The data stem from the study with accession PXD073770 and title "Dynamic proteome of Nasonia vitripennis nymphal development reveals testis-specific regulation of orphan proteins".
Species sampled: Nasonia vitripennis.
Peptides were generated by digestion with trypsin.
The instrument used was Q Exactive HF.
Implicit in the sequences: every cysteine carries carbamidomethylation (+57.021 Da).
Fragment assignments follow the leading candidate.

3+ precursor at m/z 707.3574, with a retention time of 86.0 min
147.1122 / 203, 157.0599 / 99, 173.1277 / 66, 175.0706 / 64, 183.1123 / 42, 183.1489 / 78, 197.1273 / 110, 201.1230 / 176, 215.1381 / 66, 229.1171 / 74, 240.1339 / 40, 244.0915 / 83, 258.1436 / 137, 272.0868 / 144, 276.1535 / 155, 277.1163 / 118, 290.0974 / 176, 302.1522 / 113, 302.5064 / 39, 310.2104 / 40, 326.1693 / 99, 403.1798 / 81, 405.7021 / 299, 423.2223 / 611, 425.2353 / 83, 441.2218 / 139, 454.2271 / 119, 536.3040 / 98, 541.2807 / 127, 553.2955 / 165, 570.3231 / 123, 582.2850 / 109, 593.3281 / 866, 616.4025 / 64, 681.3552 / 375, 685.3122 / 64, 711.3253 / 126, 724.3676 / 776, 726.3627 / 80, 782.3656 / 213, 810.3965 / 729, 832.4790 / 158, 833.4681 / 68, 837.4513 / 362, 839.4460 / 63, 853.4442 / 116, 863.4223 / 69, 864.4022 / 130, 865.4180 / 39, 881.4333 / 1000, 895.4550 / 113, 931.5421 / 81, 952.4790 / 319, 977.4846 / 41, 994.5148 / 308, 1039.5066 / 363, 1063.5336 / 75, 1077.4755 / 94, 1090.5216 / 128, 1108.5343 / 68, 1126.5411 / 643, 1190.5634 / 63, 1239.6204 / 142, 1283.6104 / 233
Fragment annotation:
| m/z | ion |
|---|---|
| 147.1122 | y1 |
| 276.1535 | y2 |
| 423.2223 | y3 |
| 536.3040 | y4 |
| 593.3281 | y5 |
| 724.3676 | y6 |
| 837.4513 | y7 |
| 952.4790 | y8 |
| 1039.5066 | y9 |
| 1126.5411 | y10 |
| 1239.6204 | y11 |
| 197.1273 | b2 |
| 310.2104 | b3 |
| 425.2353 | b4 |
| 553.2955 | b5 |
| 681.3552 | b6 |
| 810.3965 | b7 |
| 881.4333 | b8 |
| 994.5148 | b9 |
| 1283.6104 | b12 |
| 258.1436 | y2-H2O |
| 1108.5343 | y10-H2O |
| 863.4223 | b8-H2O |
| 864.4022 | b8-NH3 |
| 977.4846 | b9-NH3 |
| 1063.5336 | b10-H2O |
| 853.4442 | a8 |
| 157.0599 | internal SS-H2O |
| 173.1277 | internal LS-CO |
| 175.0706 | internal SS |
| 183.1123 | internal LS-H2O |
| 201.1230 | internal LS |
| 229.1171 | internal ID |
| 244.0915 | internal DQ |
| 272.0868 | internal SSD-H2O |
| 277.1163 | internal FE |
| 290.0974 | internal SSD |
| 302.1522 | internal LMG |
| 326.1693 | internal PID |
| 403.1798 | internal LSSD |
| 454.2271 | internal PIDQ |
| 582.2850 | internal PIDQQ |
| 711.3253 | internal PIDQQE |
Sequence: VPIDQQEALSSDLMGIFEK
Probability: 0.95
Modified residues: none
Formula: C93H150N22O32S
Mass error: -0.2 ppm
Matched intensity: 82%
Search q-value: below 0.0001
Measured neutral mass: 2119.050 Da
Residues the ladder does not order: V1-P2